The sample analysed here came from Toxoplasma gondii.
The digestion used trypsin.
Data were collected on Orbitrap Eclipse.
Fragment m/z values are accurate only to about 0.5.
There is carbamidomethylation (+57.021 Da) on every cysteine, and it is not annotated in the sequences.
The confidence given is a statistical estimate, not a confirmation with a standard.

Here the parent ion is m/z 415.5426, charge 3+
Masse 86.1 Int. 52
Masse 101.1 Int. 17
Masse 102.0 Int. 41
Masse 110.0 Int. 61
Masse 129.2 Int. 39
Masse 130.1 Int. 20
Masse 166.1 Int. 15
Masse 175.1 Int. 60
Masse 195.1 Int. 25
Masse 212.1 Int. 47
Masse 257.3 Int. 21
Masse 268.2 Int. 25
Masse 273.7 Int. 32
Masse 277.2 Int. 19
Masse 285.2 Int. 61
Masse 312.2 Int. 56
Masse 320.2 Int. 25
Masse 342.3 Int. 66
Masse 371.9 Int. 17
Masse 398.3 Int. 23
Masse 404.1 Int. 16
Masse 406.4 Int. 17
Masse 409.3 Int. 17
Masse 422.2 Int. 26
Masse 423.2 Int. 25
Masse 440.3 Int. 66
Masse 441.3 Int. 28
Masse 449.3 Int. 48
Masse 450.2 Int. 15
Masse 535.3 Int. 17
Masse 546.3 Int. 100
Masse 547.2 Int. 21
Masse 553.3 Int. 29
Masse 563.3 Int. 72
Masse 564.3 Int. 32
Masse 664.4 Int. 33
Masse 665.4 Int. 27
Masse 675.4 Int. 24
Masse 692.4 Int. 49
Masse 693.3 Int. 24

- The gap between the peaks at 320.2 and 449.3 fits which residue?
  The step is 129.1; glutamate (E) has residue mass 129.0 and matches it.

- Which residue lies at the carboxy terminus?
  R = arginine.

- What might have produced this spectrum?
    RYENELQHR [near certain]

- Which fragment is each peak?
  {"86.1": "imm(L/I)", "110.0": "imm(H)", "129.2": "a1", "175.1": "y1", "277.2": "y4^2", "312.2": "y2", "320.2": "b2", "422.2": "y3-H2O", "440.3": "y3", "449.3": "b3", "450.2": "b3 M+1", "553.3": "y4", "563.3": "b4", "564.3": "b4 M+1", "692.4": "b5", "693.3": "b5 M+1"}

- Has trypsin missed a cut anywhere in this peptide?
  Missed after R1; count 1.

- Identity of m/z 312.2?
  The m/z 312.2 peak is y2, meaning the last 2 residues (HR), charge 1+.